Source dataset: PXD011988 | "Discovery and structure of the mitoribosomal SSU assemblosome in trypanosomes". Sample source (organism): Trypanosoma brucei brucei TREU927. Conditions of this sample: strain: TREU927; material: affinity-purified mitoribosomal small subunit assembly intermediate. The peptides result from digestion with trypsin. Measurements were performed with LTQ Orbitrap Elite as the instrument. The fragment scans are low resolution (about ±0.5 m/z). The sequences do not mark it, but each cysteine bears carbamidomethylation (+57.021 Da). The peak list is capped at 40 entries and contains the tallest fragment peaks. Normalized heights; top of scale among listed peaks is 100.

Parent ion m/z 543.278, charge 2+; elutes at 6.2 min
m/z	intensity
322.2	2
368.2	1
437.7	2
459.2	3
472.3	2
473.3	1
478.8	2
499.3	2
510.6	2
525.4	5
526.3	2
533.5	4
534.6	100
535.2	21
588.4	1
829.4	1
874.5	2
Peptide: QQQLEHFR
Assignment confidence: 99%
Other contenders: -
Modified residues: none | Molecular formula: C47H72N16O14 | Share of listed intensity explained: 82% | Cleavages seen: 2 of 7 | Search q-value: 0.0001 | Protein: G domain-containing protein (Tb08.26A17.870, Q57XB3) | Location: 91-98 | Observed mass: 1084.541 Da
Fragment assignments: {"322.2": "y2", "459.2": "y3", "534.6": "prec-H2O²⁺", "535.2": "prec-NH3²⁺"}